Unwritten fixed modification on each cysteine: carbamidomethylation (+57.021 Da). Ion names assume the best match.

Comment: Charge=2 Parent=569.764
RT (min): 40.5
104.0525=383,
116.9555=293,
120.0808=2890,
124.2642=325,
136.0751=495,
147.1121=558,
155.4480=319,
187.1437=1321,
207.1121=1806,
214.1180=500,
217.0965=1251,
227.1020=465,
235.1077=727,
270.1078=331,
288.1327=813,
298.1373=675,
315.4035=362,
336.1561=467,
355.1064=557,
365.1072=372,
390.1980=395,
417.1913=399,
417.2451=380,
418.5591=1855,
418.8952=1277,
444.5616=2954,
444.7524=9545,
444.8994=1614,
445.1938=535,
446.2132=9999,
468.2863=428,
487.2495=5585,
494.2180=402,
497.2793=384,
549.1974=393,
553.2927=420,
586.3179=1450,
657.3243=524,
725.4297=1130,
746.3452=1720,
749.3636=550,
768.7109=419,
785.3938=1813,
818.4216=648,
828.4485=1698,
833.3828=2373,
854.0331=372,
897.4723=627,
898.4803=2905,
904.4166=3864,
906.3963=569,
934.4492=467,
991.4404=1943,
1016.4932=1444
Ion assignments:
  487.2495 y5+
  904.4166 y9+
  120.0808 immonium F
  833.3828 y8+
  991.4404 y10+
  207.1121 a2+
  746.3452 y7+
  586.3179 y6+
  217.0965 b2-H2O+
  288.1327 b3-H2O+
  235.1077 b2+
  147.1121 y1+
  417.1913 y8++
  390.1980 y4+
Best match: FSASCVPGADK
Probability correct: 0.99
Modified residues: only the fixed ones; Chemical formula: C48H75N13O17S; Calculated monoisotopic mass: 1137.5125 Da; Share of listed intensity explained: 34%; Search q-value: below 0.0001; From protein: Lactotransferrin (LTF, P02788); Residues: 172-182; Peptide ends: one end was not made by the enzyme

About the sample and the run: Organism: Homo sapiens. Enzymatic digestion was performed using trypsin. Instrument = Q Exactive; fragmentation = HCD.